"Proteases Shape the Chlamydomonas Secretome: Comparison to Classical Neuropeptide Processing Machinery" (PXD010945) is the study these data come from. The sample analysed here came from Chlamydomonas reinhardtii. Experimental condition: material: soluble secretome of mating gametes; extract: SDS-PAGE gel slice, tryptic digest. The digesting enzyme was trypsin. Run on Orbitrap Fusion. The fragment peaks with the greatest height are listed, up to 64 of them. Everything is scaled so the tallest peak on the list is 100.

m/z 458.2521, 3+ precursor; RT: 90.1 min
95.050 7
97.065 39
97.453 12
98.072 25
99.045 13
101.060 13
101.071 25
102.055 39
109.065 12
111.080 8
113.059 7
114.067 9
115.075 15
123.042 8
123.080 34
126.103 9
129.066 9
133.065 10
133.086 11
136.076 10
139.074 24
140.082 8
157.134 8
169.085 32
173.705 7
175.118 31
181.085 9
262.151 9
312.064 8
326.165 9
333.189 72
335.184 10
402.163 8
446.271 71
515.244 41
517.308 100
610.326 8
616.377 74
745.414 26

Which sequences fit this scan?
ISGEQLEVAIASR
Confidence: 0.99

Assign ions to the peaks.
[(517.308, "y_5"), (616.377, "y_6"), (333.189, "y_3"), (446.271, "y_4"), (515.244, "b_5"), (102.055, "Imm-E"), (175.118, "y_1"), (745.414, "y_7"), (101.071, "Imm-Q"), (262.151, "y_2"), (402.163, "SGEQ internal")]

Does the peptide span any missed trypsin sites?
There are none.